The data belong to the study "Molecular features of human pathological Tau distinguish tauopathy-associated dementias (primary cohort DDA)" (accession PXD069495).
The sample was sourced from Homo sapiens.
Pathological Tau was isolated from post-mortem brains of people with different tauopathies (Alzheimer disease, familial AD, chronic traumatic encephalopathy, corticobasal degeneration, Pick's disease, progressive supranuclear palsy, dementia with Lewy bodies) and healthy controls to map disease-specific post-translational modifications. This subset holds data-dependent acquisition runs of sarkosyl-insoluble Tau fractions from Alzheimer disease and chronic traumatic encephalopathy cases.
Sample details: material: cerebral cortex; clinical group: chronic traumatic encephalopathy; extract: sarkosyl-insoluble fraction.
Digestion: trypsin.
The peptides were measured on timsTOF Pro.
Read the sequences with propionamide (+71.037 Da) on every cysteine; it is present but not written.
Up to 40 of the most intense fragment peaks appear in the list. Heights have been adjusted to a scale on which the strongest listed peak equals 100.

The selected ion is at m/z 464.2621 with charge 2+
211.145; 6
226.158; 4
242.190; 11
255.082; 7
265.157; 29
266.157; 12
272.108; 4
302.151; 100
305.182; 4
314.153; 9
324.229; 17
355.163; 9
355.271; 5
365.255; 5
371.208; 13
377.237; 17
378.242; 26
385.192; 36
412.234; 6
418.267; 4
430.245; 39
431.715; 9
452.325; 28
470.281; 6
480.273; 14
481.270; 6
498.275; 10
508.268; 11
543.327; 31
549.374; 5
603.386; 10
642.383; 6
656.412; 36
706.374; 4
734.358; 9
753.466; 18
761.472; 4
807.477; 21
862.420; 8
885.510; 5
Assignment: CPLLKPW
Reliability: confident, 98%
Not ruled out: n/a
Mods: only the fixed ones; Molecular formula: C45H70N10O9S; Calculated monoisotopic mass: 926.5048 Da; Error: +5.2 ppm; Protein match: Fructose-bisphosphate aldolase A (ALDOA, P04075); Residues: 290-296; Order taken from the database: P6-W7
Fragment assignments: 211.145 [int(PL)], 272.108 [b2], 302.151 [y2], 324.229 [int(PLL)], 355.271 [int(LLK)], 377.237 [y6++], 385.192 [b3], 412.234 [y3-H2O], 430.245 [y3], 452.325 [int(PLLK)], 470.281 [a4], 498.275 [b4], 543.327 [y4], 549.374 [int(PLLKP)], 656.412 [y5], 753.466 [y6]